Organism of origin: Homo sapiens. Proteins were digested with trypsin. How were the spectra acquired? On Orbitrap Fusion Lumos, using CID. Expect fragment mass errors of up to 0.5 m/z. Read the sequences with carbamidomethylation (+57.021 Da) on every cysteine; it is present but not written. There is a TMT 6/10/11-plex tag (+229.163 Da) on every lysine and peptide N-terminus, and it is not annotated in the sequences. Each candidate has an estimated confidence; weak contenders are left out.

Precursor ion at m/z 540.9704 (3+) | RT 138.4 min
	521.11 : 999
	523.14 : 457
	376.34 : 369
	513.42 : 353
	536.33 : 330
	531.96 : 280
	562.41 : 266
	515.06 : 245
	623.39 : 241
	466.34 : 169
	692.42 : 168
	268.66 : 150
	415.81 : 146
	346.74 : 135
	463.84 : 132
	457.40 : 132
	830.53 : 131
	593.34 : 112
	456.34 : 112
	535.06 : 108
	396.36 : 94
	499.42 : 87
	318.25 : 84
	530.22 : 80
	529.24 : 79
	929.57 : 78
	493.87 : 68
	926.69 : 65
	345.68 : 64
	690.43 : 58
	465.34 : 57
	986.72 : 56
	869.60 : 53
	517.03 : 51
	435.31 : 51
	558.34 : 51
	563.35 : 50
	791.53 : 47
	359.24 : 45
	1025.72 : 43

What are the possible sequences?
WM[Oxidation]PGITQWK
Posterior probability: 99%

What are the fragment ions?
y(7)-H2O^2+ or b(7)-H2O^2+ 521.11, y(1) 376.34, y(2) 562.41, b(8)^2+ 623.39, b(6)^2+ 466.34, b(5)^2+ 415.81, b(6)-H2O^2+ 457.40, b(5) 830.53, prec-H2O^3+ 535.06, y(4)^2+ 396.36, y(7)^2+ or b(7)^2+ 530.22, y(3)^2+ 345.68, y(3) 690.43, y(4) 791.53

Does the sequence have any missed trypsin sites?
There are none.

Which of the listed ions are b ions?
b5, b6 and b8.

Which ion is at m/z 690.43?
The ion observed at m/z 690.43 is y(3). It represents the last 3 residues (QWK), charge 1+.